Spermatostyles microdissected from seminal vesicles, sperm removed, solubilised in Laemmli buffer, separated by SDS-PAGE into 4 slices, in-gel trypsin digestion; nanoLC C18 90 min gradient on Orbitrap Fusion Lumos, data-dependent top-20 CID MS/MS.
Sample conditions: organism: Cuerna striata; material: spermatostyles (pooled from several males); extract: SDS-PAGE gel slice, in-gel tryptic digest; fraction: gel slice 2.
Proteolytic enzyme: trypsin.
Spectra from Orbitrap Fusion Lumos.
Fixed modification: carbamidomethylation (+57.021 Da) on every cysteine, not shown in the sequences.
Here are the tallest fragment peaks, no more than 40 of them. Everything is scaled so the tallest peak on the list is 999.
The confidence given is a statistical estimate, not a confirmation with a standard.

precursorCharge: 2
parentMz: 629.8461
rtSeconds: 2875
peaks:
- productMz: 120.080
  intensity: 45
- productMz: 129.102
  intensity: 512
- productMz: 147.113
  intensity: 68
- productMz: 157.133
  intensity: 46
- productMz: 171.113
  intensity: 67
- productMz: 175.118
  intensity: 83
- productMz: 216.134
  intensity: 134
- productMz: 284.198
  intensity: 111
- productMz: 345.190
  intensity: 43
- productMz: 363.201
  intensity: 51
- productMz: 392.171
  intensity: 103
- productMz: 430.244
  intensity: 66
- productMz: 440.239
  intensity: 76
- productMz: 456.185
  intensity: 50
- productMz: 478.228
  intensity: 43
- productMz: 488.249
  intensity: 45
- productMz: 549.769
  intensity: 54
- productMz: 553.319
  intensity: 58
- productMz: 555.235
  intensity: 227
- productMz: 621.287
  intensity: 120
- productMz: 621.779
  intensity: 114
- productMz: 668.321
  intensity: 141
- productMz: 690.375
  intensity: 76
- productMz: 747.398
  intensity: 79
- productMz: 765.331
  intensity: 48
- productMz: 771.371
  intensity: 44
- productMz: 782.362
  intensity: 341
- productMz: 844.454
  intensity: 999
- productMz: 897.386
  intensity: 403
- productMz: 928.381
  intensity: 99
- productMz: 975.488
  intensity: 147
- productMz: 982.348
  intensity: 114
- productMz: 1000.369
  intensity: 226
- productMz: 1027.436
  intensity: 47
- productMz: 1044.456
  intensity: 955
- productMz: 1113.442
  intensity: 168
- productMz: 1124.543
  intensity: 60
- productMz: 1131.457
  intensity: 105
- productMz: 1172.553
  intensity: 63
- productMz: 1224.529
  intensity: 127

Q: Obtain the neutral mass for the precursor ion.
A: The value is 1257.678 Da, the product of (m/z − 1.00728) and 2.

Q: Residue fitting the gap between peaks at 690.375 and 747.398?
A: The gap equals 57.023 and corresponds to glycine (G), which has a residue mass of 57.021.

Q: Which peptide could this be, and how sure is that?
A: IGIMPGHIHQR
Conf.: very strong

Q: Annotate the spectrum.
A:
175.118 → y1 +R
440.239 → y3 +HQ
553.319 → y4 +I
690.375 → y5 +H
747.398 → y6 +G
844.454 → y7 +P
975.488 → y8 +M
488.249 → y8++
171.113 → b2 +IG
284.198 → b3 +I